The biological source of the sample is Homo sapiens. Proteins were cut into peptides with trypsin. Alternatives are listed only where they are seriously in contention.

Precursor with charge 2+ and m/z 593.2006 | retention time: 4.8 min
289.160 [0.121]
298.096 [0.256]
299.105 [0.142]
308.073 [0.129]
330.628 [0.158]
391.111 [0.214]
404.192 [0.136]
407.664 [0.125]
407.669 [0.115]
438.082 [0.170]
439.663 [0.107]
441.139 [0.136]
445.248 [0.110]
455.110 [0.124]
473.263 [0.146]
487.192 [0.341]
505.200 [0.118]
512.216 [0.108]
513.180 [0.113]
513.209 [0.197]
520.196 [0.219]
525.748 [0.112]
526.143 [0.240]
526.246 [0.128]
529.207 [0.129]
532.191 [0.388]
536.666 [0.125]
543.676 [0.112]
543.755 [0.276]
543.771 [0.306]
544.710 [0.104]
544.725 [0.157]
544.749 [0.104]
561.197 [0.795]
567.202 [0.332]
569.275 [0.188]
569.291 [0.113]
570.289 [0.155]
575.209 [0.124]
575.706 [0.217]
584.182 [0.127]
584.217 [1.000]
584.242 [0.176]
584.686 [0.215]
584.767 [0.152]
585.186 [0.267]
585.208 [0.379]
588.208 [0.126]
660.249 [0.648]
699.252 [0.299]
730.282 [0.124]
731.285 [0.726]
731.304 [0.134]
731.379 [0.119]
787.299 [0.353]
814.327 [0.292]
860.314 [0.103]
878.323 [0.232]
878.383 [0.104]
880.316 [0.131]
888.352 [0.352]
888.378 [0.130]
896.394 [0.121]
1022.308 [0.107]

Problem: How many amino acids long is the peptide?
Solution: Its length is 8 residues.

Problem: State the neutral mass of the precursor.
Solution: Applying (m/z − 1.00728) × 2 yields 1184.387 Da.

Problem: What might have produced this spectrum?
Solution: C(cam)M(ox)M(ox)AQY(ph)NR
Match confidence: 99%

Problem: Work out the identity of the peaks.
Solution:
  289.160 y2
  532.191 y3
  660.249 y4
  330.628 y4^2
  731.285 y5
  878.323 y6
  439.663 y6^2
  513.180 y7^2
  308.073 b2
  455.110 b3
  526.143 b4
  814.327 y6-CH4SO
  407.664 y6-CH4SO^2
  391.111 b3-CH4SO
  561.197 parent-CH4SO^2
  584.686 parent-NH3^2
  585.186 parent-NH3^2 iso1